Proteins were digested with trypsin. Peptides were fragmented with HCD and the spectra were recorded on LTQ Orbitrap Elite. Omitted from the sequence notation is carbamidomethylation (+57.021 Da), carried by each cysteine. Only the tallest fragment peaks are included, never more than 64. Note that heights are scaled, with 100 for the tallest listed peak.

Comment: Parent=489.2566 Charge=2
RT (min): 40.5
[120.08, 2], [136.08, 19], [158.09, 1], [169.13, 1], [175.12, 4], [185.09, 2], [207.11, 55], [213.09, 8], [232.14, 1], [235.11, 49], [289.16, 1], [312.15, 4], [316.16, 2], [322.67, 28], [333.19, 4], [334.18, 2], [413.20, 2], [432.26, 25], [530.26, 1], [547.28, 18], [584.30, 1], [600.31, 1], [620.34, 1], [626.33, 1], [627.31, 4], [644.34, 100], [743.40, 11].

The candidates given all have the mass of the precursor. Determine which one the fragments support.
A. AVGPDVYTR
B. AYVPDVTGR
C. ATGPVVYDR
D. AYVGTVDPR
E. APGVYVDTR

AYVPDVTGR (B).

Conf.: almost certain
Labelled peaks: 136.08 imm. Y, 158.09 y1-NH3+, 175.12 y1+, 185.09 PD-CO internal, 207.11 a2+, 213.09 PD internal, 232.14 y2+, 235.11 b2+, 312.15 VPD internal, 322.67 y6++, 333.19 y3+, 334.18 b3+, 413.20 PDVT internal, 432.26 y4+, 530.26 y5-NH3+, 547.28 y5+, 626.33 y6-H2O+, 627.31 b6-H2O+, 644.34 y6+, 743.40 y7+